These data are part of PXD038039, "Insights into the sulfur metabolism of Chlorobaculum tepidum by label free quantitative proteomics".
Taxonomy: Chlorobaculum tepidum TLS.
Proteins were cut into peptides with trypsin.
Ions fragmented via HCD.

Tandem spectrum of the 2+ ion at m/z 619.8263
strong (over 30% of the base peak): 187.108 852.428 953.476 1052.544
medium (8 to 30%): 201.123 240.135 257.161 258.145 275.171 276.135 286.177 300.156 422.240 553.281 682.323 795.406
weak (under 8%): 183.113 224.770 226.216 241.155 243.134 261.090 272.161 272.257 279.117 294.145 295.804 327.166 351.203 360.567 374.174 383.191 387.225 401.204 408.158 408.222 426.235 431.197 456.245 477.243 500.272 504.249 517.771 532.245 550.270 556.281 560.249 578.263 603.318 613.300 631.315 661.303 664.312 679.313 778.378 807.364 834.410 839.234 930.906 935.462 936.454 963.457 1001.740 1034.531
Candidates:
1) SVVTGIEMFQK [99%]
Mods: none | Chemical formula: C55H91N13O17S | Calculated monoisotopic mass: 1237.6377 Da | Mass error: +0.3 ppm | Share of listed intensity explained: 84% | Bonds covered: 8 of 10 | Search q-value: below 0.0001 | Protein match: Elongation factor Tu (tuf, Q8KAH0) | Location: 253-263 | Protein's organism: Chlorobaculum tepidum
Peaks accounted for: internal VT-H2O 183.113 | b2 187.108 | internal VT 201.123 | internal IE 243.134 | y2-H2O 257.161 | y2-NH3 258.145 | internal EM 261.090 | internal TGI 272.161 | y2 275.171 | internal FQ 276.135 | internal MF 279.117 | b3 286.177 | internal GIE 300.156 | internal IEM 374.174 | b4 387.225 | internal TGIE 401.204 | internal EMF 408.158 | y3 422.240 | b5-H2O 426.235 | internal GIEM 431.197 | y8^2+ 477.243 | y9-H2O^2+ 517.771 | y4 553.281 | y5-H2O 664.312 | y5 682.323 | y6-NH3 778.378 | y6 795.406 | y7-H2O 834.410 | y7 852.428 | y8-H2O 935.462 | y8-NH3 936.454 | y8 953.476 | y9-H2O 1034.531 | y9 1052.544